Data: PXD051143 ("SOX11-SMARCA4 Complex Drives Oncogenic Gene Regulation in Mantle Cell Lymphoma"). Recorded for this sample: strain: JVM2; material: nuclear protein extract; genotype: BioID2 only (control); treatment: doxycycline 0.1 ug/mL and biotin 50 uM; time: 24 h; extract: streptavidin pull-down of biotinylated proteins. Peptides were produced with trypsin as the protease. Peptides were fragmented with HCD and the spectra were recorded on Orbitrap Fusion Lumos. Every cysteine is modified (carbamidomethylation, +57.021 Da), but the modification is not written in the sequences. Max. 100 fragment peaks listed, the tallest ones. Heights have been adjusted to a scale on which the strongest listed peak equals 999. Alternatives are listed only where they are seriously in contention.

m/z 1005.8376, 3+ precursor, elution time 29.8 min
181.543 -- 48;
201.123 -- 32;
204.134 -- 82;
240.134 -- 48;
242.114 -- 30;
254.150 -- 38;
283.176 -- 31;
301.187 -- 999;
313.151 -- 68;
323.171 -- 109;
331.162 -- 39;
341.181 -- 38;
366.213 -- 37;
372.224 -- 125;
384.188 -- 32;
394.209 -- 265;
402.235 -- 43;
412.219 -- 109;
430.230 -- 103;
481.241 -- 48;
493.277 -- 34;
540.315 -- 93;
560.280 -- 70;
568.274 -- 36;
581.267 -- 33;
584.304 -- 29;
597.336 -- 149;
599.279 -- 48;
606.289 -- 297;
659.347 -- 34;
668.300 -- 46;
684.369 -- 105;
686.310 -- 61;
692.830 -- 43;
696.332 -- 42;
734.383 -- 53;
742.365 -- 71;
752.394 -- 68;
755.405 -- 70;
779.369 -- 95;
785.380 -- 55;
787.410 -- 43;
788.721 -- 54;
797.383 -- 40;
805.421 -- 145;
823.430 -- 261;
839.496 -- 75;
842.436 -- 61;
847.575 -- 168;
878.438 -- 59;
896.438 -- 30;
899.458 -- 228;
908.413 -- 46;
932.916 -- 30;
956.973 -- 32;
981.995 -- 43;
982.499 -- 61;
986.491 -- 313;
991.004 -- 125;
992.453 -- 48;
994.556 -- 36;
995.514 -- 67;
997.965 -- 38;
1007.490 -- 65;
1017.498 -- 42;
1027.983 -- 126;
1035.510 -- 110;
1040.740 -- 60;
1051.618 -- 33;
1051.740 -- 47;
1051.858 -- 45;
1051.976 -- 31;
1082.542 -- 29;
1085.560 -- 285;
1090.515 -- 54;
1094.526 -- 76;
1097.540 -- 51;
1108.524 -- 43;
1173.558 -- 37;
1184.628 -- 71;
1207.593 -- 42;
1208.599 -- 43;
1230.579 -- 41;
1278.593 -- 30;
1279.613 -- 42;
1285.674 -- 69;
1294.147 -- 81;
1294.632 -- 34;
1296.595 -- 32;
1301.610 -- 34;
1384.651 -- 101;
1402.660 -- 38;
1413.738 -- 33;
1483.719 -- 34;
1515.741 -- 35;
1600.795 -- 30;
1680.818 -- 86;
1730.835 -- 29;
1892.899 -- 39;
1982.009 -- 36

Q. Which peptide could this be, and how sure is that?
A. VTASAPGPAAPDPPGTGASGATVVSGSASGPAAPGK (99%)

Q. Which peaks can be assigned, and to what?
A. {"204.13": "y2 +GK", "301.19": "y3 +P", "372.22": "y4 +A", "540.32": "y6 +PA", "597.34": "y7 +G", "684.37": "y8 +S", "755.41": "y9 +A", "842.44": "y10 +S", "899.46": "y11 +G", "986.49": "y12 +S", "1085.56": "y13 +V", "1184.63": "y14 +V", "1285.67": "y15 +T", "1413.74": "y17 +GA", "991.00": "y24 2+", "201.12": "b2 +VT", "430.23": "b5 +ASA", "584.30": "b7 +PG", "752.39": "b9 +PA", "823.43": "b10 +A", "1035.51": "b12 +PD", "1515.74": "b18", "1730.84": "b21 +SGA", "283.18": "y3-H2O", "982.00": "y24-H2O 2+", "982.50": "y24-NH3 2+", "1207.59": "y29-H2O 2+", "254.15": "b3-H2O", "341.18": "b4-H2O", "412.22": "b5-H2O", "734.38": "b9-H2O", "805.42": "b10-H2O", "1017.50": "b12-H2O", "402.24": "a5", "240.13": "internal PAA", "242.11": "internal SGP", "313.15": "internal SAPG", "323.17": "internal APGP", "331.16": "internal TASA", "384.19": "internal PGTGA", "394.21": "internal PGPAA", "481.24": "internal PPGTGA"}